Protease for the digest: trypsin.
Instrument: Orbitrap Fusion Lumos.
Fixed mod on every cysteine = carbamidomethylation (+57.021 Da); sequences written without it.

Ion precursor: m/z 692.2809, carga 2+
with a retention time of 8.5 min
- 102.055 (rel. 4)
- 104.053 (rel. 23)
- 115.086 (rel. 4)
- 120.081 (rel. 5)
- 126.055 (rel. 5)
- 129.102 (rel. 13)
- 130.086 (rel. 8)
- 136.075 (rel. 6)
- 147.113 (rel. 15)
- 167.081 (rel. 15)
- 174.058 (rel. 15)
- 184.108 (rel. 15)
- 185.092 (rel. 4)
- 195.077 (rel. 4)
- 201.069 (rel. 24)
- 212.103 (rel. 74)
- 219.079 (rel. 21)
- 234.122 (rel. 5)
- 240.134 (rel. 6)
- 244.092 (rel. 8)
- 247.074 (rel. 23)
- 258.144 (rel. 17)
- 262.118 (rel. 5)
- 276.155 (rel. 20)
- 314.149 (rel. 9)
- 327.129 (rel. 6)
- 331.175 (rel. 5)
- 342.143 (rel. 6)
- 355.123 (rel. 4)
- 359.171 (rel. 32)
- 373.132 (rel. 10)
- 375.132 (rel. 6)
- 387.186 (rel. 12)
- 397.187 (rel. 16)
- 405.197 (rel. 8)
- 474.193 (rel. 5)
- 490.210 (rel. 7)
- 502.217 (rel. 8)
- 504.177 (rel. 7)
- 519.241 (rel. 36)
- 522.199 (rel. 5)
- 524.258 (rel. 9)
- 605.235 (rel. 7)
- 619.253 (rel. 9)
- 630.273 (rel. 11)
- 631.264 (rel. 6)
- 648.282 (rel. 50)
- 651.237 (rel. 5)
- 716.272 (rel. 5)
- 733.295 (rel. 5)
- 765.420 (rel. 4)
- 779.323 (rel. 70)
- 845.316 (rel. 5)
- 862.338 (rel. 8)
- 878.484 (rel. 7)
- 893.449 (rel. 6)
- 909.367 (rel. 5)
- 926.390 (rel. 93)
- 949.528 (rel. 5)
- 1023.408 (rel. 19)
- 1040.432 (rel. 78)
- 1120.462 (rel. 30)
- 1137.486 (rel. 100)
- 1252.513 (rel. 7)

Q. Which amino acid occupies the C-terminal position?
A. Lysine, symbol K.

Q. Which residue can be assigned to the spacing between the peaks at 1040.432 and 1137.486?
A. The two peaks differ by 97.054; this matches proline (P), residue mass 97.053.

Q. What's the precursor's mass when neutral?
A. Multiplying (m/z − 1.00728) by 2 gives a neutral mass of 1382.547 Da.

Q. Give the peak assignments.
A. 147.11: y(1) +K, 276.16: y(2) +E, 405.20: y(3) +E, 519.24: y(4) +N, 648.28: y(5) +E, 779.32: y(6) +M, 926.39: y(7) +F, 1040.43: y(8) +N, 1137.49: y(9) +P, 1252.51: y(10) +D, 247.07: b(2) +MD, 605.24: b(5) +PNF, 129.10: y(1)-H2O, 130.09: y(1)-NH3, 258.14: y(2)-H2O, 387.19: y(3)-H2O, 502.22: y(4)-NH3, 630.27: y(5)-H2O, 909.37: y(7)-NH3, 1023.41: y(8)-NH3, 1120.46: y(9)-NH3, 219.08: a(2), 184.11: PN-CO internal, 212.10: PN internal, 234.12: NF-CO internal, 244.09: EN internal, 262.12: NF internal, 327.13: DPN internal, 355.12: ENE-H2O internal, 359.17: PNF internal, 373.13: ENE internal, 375.13: MEN internal, 490.21: PNFM internal, 504.18: MENE internal, 522.20: NFME internal, 619.25: PNFME internal, 733.30: PNFMEN internal, 102.06: imm(E), 104.05: imm(M), 120.08: imm(F)

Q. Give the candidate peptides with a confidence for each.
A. MDPNFMENEEK
Est. probability: 0.99

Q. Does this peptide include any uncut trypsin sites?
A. Missed sites: 0.

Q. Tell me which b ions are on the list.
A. b2 and b5.

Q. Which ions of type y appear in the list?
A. y1, y2, y3, y4, y5, y6, y7, y8, y9 and y10.

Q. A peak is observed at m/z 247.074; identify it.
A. m/z: 247.074 | Ion: b(2) | Description: the first 2 residues (MD), charge 1+